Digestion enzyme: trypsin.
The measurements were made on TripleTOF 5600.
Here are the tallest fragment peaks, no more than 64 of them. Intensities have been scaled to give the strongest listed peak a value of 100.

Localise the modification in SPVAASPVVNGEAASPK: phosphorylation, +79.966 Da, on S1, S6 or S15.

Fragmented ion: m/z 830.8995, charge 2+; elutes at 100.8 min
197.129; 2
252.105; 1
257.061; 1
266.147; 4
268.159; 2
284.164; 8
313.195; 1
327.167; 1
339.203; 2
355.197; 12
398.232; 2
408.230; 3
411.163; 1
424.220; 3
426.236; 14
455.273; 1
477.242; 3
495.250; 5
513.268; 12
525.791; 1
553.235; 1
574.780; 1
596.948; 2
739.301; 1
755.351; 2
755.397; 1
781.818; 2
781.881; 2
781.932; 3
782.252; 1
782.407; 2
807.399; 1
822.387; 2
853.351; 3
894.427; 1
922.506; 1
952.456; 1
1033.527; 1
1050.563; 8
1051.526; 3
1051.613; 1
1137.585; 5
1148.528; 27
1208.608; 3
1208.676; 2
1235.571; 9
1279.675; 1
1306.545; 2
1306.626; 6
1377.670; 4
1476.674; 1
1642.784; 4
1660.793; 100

Localized to S15: SPVAASPVVNGEAAS[Phospho]PK. A modification at S15 accounts for b_6 at 513.268, y_8 at 853.351 and y_11 at 1148.528, whereas one at S6 does not. The evidence from b_4 at 355.197, b_5 at 426.236 and y_11 at 1148.528 fits S15 and not S1.

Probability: 99%
Fragment annotation: 411.16 = y_3, 553.24 = y_5, 739.30 = y_7, 853.35 = y_8, 1148.53 = y_11, 574.78 = y_11++, 1235.57 = y_12, 1306.63 = y_13, 284.16 = b_3, 355.20 = b_4, 426.24 = b_5, 513.27 = b_6, 922.51 = b_10, 1050.56 = y_11-H3PO4, 525.79 = y_11-H3PO4++, 1137.59 = y_12-H3PO4, 1208.61 = y_13-H3PO4, 1279.68 = y_14-H3PO4, 266.15 = b_3-H2O, 408.23 = b_5-H2O, 495.25 = b_6-H2O, 822.39 = prec-NH3++, 1660.79 = prec, 197.13 = int(PV), 327.17 = int(AASP), 339.20 = int(PVAA)